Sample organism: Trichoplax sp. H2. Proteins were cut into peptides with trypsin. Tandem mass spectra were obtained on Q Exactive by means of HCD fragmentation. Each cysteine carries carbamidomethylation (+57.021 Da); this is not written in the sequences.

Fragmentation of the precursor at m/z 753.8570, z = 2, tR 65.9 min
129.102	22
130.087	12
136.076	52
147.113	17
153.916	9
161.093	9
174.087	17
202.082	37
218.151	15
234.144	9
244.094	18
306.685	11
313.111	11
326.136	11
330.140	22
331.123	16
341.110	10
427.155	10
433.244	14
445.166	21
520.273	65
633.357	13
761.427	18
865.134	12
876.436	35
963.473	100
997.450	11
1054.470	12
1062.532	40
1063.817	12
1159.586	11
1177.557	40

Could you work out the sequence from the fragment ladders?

Neutral mass 1505.699 Da (precursor m/z 753.8570, 2+).

y series, reading in from the C-terminus, initial value water plus a proton (19.018):
y1 147.113: +128.095 = K
y2 218.151: +71.038 = A
y4 433.244: +215.093 = a gap consistent with N + T, or Q + S
y5 520.273: +87.029 = S
y6 633.357: +113.084 = L/I
y7 761.427: +128.070 = Q
y8 876.436: +115.009 = D
y9 963.473: +87.037 = S
y10 1062.532: +99.059 = V
y11 1177.557: +115.025 = D
Intact peptide (MH+) less the final y ion: 329.15 = a gap of unknown composition

Series: b; read from: N-terminus; start: a proton (1.007):
b2 202.082: +201.075 = a gap consistent with N + S
b3 330.140: +128.058 = Q
b4 445.166: +115.026 = D

Putting the steps together: <gap 201.075>QDVSDQLS<gap 215.093>AK. This is not a full sequence. L = Leu or Ile.

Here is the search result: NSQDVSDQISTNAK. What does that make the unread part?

201.075 Da is NS, whose residues add up to 201.075.
215.093 Da is TN, whose residues add up to 215.091.
The peptide's calculated mass is 1505.696 Da.

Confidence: 0.99
Assigned peaks:
147.113: y1
218.151: y2
433.244: y4
520.273: y5
633.357: y6
761.427: y7
876.436: y8
963.473: y9
1062.532: y10
1177.557: y11
202.082: b2
330.140: b3
445.166: b4
129.102: y1-H2O
130.087: y1-NH3
313.111: b3-NH3
427.155: b4-H2O
174.087: a2
244.094: int QD
331.123: int SQD